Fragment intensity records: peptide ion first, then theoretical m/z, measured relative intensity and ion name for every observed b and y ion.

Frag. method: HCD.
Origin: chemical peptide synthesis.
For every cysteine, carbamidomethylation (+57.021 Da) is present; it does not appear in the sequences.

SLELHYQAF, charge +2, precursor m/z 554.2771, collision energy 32
[166.086,100] <y1>
[201.123,47] <b2>
[237.123,33] <y2>
[330.166,10] <b3>
[365.182,1] <y3>
[372.190,1] <b6(2+)>
[436.219,4] <b7(2+)>
[443.250,3] <b4>
[528.245,4] <y4>
[580.309,20] <b5>
[665.304,14] <y5>
[743.372,28] <b6>
[778.388,8] <y6>
[871.431,32] <b7>
[907.431,28] <y7>
[942.468,24] <b8>
[1020.515,2] <y8>

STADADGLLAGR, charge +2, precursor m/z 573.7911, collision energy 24
[175.119,4] <y1>
[189.087,67] <b2>
[232.140,28] <y2>
[260.124,8] <b3>
[303.178,44] <y3>
[375.151,29] <b4>
[386.719,3] <y8(2+)>
[416.262,53] <y4>
[444.233,1] <y9(2+)>
[446.188,18] <b5>
[479.751,24] <y10(2+)>
[529.346,13] <y5>
[530.275,10] <y11(2+)>
[561.215,16] <b6>
[586.367,64] <y6>
[618.237,3] <b7>
[701.394,89] <y7>
[731.321,9] <b8>
[772.431,57] <y8>
[844.405,6] <b9>
[887.458,78] <y9>
[915.442,4] <b10>
[958.495,100] <y10>

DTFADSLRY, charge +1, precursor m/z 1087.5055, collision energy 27
[364.150,5] <b3>
[435.187,5] <b4>
[538.298,88] <y4>
[637.246,9] <b6>
[653.325,3] <y5>
[906.432,22] <b8>
[972.479,100] <y8>

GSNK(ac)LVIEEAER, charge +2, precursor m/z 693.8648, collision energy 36
[145.061,1] <b2>
[175.119,20] <y1>
[259.104,5] <b3>
[304.162,4] <y2>
[375.199,16] <y3>
[429.209,23] <b4>
[504.241,20] <y4>
[542.293,7] <b5>
[633.284,31] <y5>
[641.362,1] <b6>
[746.368,72] <y6>
[845.436,100] <y7>
[958.520,67] <y8>
[1128.626,11] <y9>

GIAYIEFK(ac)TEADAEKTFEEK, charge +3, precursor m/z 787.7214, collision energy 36
[147.113,23] <y1>
[171.113,100] <b2>
[242.150,78] <b3>
[276.155,7] <y2>
[405.213,19] <b4>
[552.266,17] <y4>
[653.314,26] <y5>
[699.325,15] <y12(2+)>
[781.409,23] <y6>
[784.378,16] <y13(2+)>
[857.912,15] <y14(2+)>
[910.452,16] <y7>
[981.489,23] <y8>
[1096.516,35] <y9>
[1167.553,45] <y10>
[1296.595,15] <y11>
[1397.643,53] <y12>

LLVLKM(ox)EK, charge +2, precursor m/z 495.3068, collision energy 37
[147.113,37] <y1>
[227.175,100] <b2>
[326.244,15] <b3>
[332.689,11] <y5(2+)>
[382.223,21] <y6(2+)>
[423.191,60] <y3>
[438.765,15] <y7(2+)>
[439.328,1] <b4>
[551.286,46] <y4>
[664.370,57] <y5>
[763.438,51] <y6>
[876.522,6] <y7>

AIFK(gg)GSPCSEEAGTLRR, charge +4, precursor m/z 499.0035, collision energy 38
[175.119,22] <y1>
[185.128,12] <b2>
[301.690,3] <y5(2+)>
[311.170,2] <y8(3+)>
[337.209,10] <y6(2+)>
[401.730,12] <y7(2+)>
[425.875,6] <y11(3+)>
[466.251,6] <y8(2+)>
[509.767,31] <y9(2+)>
[554.606,3] <y14(3+)>
[589.783,23] <y10(2+)>
[602.373,3] <y5>
[603.628,2] <y15(3+)>
[638.309,56] <y11(2+)>
[673.410,6] <y6>
[681.825,16] <y12(2+)>
[710.336,100] <y13(2+)>
[802.453,4] <y7>
[831.405,11] <y14(2+)>
[831.893,9] <b15(2+)>
[1018.528,2] <y9>
[1178.558,1] <y10>

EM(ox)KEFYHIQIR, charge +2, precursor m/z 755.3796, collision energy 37
[175.119,36] <y1>
[277.085,8] <b2>
[288.203,15] <y2>
[333.706,10] <y5(2+)>
[405.180,2] <b3>
[415.238,4] <y6(2+)>
[416.262,43] <y3>
[488.772,5] <y7(2+)>
[529.346,52] <y4>
[534.223,4] <b4>
[553.293,5] <y8(2+)>
[617.341,14] <y9(2+)>
[666.405,87] <y5>
[690.858,2] <y10(2+)>
[829.468,78] <y6>
[976.536,100] <y7>
[1105.579,73] <y8>
[1233.674,28] <y9>

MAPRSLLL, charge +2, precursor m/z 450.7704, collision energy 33
[132.102,25] <y1>
[203.085,13] <b2>
[245.186,6] <y2>
[349.732,2] <y6(2+)>
[456.239,1] <b4>
[543.271,6] <b5>
[601.403,3] <y5>
[656.355,32] <b6>
[698.456,100] <y6>

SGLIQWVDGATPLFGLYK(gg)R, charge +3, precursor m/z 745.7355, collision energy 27
[175.119,8] <y1>
[258.145,72] <b3>
[347.206,1] <y4(2+)>
[371.229,30] <b4>
[375.716,3] <y5(2+)>
[417.257,9] <y2>
[449.251,17] <y6(2+)>
[499.287,22] <b5>
[505.793,1] <y7(2+)>
[554.319,100] <y8(2+)>
[580.320,35] <y3>
[604.843,21] <y9(2+)>
[640.362,2] <y10(2+)>
[668.872,8] <y11(2+)>
[685.367,18] <b6>
[693.404,16] <y4>
[726.386,20] <y12(2+)>
[750.426,94] <y5>
[775.920,25] <y13(2+)>
[784.435,15] <b7>
[868.960,50] <y14(2+)>
[897.494,79] <y6>
[899.462,8] <b8>
[932.989,29] <y15(2+)>
[956.484,5] <b9>
[989.531,10] <y16(2+)>
[1010.578,16] <y7>
[1027.521,15] <b10>
[1107.631,96] <y8>
[1128.568,22] <b11>
[1208.679,16] <y9>
[1279.716,3] <y10>
[1336.737,7] <y11>
[1338.705,7] <b13>
[1451.764,11] <y12>
[1542.795,1] <b15>
[1550.833,3] <y13>

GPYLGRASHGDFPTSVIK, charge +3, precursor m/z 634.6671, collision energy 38
[147.113,92] <y1>
[155.081,97] <b2>
[260.197,54] <y2>
[318.145,52] <b3>
[359.265,8] <y3>
[446.297,13] <y4>
[470.243,19] <b9(2+)>
[498.754,9] <b10(2+)>
[547.345,7] <y5>
[556.268,100] <b11(2+)>
[629.802,84] <b12(2+)>
[644.398,35] <y6>
[678.328,21] <b13(2+)>
[715.389,10] <b7>
[728.852,8] <b14(2+)>
[736.386,24] <y14(2+)>
[772.368,11] <b15(2+)>
[791.466,17] <y7>
[792.928,16] <y15(2+)>
[802.421,24] <b8>
[874.460,14] <y16(2+)>
[906.493,5] <y8>
[939.480,17] <b9>
[963.515,14] <y9>
[1111.528,47] <b11>
[1258.596,28] <b12>

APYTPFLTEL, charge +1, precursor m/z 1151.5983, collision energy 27
[169.097,2] <b2>
[332.160,2] <b3>
[433.208,15] <b4>
[475.276,3] <y4>
[622.345,2] <y5>
[677.329,16] <b6>
[719.397,100] <y6>
[790.413,36] <b7>
[820.445,21] <y7>
[891.461,17] <b8>
[983.508,2] <y8>
[1020.504,24] <b9>
[1080.561,5] <y9>

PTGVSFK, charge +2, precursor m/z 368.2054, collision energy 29
[147.113,32] <y1>
[199.108,18] <b2>
[256.129,7] <b3>
[294.181,27] <y2>
[355.198,6] <b4>
[381.213,41] <y3>
[442.230,4] <b5>
[480.282,7] <y4>
[537.303,48] <y5>
[638.351,100] <y6>